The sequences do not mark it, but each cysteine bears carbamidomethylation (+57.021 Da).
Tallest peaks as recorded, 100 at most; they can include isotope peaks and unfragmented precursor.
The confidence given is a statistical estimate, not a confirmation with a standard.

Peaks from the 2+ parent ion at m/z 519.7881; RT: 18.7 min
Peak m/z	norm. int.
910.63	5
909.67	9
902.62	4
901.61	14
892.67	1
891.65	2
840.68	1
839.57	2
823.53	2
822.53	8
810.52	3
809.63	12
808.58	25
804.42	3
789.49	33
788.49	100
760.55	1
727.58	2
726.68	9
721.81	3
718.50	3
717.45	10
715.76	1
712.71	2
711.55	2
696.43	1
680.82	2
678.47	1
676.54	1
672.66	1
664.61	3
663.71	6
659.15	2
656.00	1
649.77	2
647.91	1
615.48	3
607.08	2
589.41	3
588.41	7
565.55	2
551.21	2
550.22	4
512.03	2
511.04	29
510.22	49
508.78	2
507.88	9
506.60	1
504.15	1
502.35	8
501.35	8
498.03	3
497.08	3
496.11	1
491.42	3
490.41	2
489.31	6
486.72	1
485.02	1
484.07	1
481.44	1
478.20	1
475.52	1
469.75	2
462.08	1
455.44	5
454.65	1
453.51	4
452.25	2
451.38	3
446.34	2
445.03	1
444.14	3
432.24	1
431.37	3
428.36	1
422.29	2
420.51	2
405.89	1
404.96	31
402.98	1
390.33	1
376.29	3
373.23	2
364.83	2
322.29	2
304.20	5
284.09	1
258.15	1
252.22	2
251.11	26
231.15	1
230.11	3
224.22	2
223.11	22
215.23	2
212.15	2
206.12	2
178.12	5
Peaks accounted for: y3 +NSR = 376.29, y4 +L = 489.31, y5 +V = 588.41, y6 +E = 717.45, y7 +A = 788.49, y8 +I = 901.61, b2 +HI = 251.11, b3-H2O = 304.20, a2 = 223.11, y4 iso1 = 490.41, y5 iso1 = 589.41, y6 iso1 = 718.50, y7 iso1 = 789.49, y8 iso1 = 902.62
Candidate sequences:
- HIAEVLNSR | 99%
Elemental formula: C44H75N15O14; Calculated monoisotopic mass: 1037.5618 Da; Mass error: -0.1 ppm; Cleavages seen: 6 of 8; Protein match: Lactate utilization protein A (lutA, O07020); Measured neutral mass: 1037.562 Da; Order not shown by the fragments: N7-R9

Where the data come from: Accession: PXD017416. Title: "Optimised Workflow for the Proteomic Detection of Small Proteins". Source species: Bacillus subtilis subsp. subtilis str. 168. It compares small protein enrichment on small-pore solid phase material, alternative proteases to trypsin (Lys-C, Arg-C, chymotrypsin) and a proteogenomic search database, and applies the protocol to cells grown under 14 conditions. Sample conditions: strain: 168 trp+; material: cells (intracellular proteins); extract: Arg-C digest; method: LTQ Orbitrap Elite, CID. For digestion, trypsin was used. Tandem mass spectra were obtained by CID. Fragment tolerance: 0.5 m/z.